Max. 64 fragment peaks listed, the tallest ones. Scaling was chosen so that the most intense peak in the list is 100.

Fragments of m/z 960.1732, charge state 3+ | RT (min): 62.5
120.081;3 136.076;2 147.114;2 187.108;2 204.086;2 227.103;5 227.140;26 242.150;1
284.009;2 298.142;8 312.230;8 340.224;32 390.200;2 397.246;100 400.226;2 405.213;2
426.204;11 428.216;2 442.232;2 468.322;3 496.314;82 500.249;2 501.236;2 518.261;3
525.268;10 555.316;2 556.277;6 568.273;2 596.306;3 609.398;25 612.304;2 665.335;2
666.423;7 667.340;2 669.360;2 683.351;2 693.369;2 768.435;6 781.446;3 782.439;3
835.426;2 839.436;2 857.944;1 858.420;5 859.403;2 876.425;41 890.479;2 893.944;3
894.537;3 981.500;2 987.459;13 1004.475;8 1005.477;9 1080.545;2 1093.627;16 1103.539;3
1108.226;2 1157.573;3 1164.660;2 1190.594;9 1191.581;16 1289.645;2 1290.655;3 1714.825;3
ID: [Acetyl]-ALLGVLGDLQAAPEAQVSVQPNFQQDK (prob. 99%)
Modified residues: acetylation on the N-terminus; Chemical formula: C127H204N34O42; Calculated mass: 2877.4872 Da; Mass error: +3.7 ppm; Share of listed intensity explained: 84%; Taxon: Homo sapiens; Measured neutral mass: 2877.498 Da
Fragment annotation:
120.081;3[F immonium] 136.076;2[unassigned] 147.114;2[y1] 187.108;2[internal-VS] 204.086;2[unassigned] 227.103;5[internal-PE] 227.140;26[b2] 242.150;1[internal-LQ]
284.009;2[unassigned] 298.142;8[internal-APE] 312.230;8[a3] 340.224;32[b3] 390.200;2[y3] 397.246;100[b4] 400.226;2[unassigned] 405.213;2[unassigned]
426.204;11[unassigned] 428.216;2[internal-DLQA] 442.232;2[unassigned] 468.322;3[a5] 496.314;82[b5] 500.249;2[y4-H2O] 501.236;2[y4-NH3] 518.261;3[y4]
525.268;10[internal-PEAQV] 555.316;2[unassigned] 556.277;6[unassigned] 568.273;2[unassigned] 596.306;3[unassigned] 609.398;25[b6] 612.304;2[internal-PEAQVS] 665.335;2[y5]
666.423;7[b7] 667.340;2[unassigned] 669.360;2[unassigned] 683.351;2[unassigned] 693.369;2[unassigned] 768.435;6[unassigned] 781.446;3[b8] 782.439;3[unassigned]
835.426;2[unassigned] 839.436;2[unassigned] 857.944;1[unassigned] 858.420;5[y7-H2O] 859.403;2[y7-NH3] 876.425;41[y7] 890.479;2[unassigned] 893.944;3[unassigned]
894.537;3[b9] 981.500;2[unassigned] 987.459;13[y8-NH3] 1004.475;8[y8] 1005.477;9[y8 isotope] 1080.545;2[unassigned] 1093.627;16[b11] 1103.539;3[y9]
1108.226;2[unassigned] 1157.573;3[unassigned] 1164.660;2[b12] 1190.594;9[y10] 1191.581;16[unassigned] 1289.645;2[y11] 1290.655;3[y11 isotope] 1714.825;3[y15]

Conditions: Material from Homo sapiens was analysed. Note that fragmentation was by HCD.